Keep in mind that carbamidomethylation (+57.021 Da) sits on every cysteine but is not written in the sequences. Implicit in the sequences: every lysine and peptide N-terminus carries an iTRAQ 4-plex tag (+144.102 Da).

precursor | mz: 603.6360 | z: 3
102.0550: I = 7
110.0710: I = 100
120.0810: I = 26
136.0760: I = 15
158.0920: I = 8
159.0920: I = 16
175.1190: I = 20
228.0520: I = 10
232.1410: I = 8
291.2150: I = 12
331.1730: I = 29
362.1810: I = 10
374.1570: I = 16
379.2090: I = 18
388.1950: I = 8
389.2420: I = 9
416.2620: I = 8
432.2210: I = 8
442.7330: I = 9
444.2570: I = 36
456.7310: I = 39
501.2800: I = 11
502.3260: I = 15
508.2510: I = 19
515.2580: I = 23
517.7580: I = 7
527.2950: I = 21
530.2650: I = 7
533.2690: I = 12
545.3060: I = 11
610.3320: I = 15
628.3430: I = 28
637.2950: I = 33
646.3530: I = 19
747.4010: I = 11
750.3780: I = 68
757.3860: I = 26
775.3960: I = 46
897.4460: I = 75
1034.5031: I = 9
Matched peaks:
175.1190,y1
232.1410,y2
379.2090,y3
508.2510,y4
637.2950,y5
750.3780,y6
897.4460,y7
1034.5031,y8
517.7580,y8^2+
331.1730,b2
444.2570,b3
545.3060,b4
646.3530,b5
775.3960,b6
456.7310,b7^2+
530.2650,b8^2+
158.0920,y1-NH3
362.1810,y3-NH3
527.2950,b4-H2O
628.3430,b5-H2O
757.3860,b6-H2O
416.2620,a3
747.4010,a6
102.0550,imm E
110.0710,imm H
120.0810,imm F
Sequence: GEITTEHFLEEFGR (confident)
Modifications: only the fixed ones
Calculated mass: 1807.8863 Da
Mass error: -0.1 ppm
Explained intensity: 79%
Bond coverage: 12 of 13
Observed mass: 1807.886 Da
Order taken from the database: G1-E2

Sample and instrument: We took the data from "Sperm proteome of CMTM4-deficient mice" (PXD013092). Sampled organism(s): Mus musculus. Experimental condition: material: sperm; itraq mix: Cmtm4 knockout and wild type. Protein cleavage by trypsin. Data acquired on Q Exactive.